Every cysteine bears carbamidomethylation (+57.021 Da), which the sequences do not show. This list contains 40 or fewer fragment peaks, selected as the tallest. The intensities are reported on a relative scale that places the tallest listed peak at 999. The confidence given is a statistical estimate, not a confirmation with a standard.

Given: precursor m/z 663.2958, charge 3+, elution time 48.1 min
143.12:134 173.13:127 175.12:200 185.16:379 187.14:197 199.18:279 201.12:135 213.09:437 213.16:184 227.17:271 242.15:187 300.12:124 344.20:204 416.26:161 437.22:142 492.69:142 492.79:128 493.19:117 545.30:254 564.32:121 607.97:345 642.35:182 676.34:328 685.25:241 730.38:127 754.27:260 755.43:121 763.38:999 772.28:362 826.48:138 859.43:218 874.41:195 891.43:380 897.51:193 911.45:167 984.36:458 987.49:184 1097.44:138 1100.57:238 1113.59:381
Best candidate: CCHGGLSPDLQSMEQIR (99%)
Elemental formula: C79H130N26O28S3
Mass error: -2.7 ppm
Share of listed intensity explained: 57%
Bonds covered: 9 of 16
Peak labels:
143.12 134 n/a
173.13 127 LS-CO internal
175.12 200 y1
185.16 379 n/a
187.14 197 n/a
199.18 279 n/a
201.12 135 LS internal
213.09 437 PD internal
213.16 184 n/a
227.17 271 n/a
242.15 187 LQ internal
300.12 124 SPD internal
344.20 204 n/a
416.26 161 y3
437.22 142 y7-H2O²⁺
492.69 142 b9²⁺
492.79 128 n/a
493.19 117 n/a
545.30 254 y4
564.32 121 n/a
607.97 345 n/a
642.35 182 n/a
676.34 328 y5
685.25 241 b6
730.38 127 n/a
754.27 260 b7-H2O
755.43 121 n/a
763.38 999 y6
772.28 362 b7
826.48 138 n/a
859.43 218 n/a
874.41 195 y7-NH3
891.43 380 y7
897.51 193 n/a
911.45 167 n/a
984.36 458 b9
987.49 184 y8-NH3
1097.44 138 b10
1100.57 238 n/a
1113.59 381 n/a

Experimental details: Organism: Homo sapiens. Conditions of this sample: strain: HCA2-hTert; material: primary fibroblasts; genotype: ATG5 knockout; treatment: heavy SILAC labeling (13C6 Arg, 13C6 Lys); time: 4 days of labeling; medium: SILAC MEM with 15% dialyzed FBS; setting: confluent quiescent culture; fraction: 3. Fragmentation was done with HCD.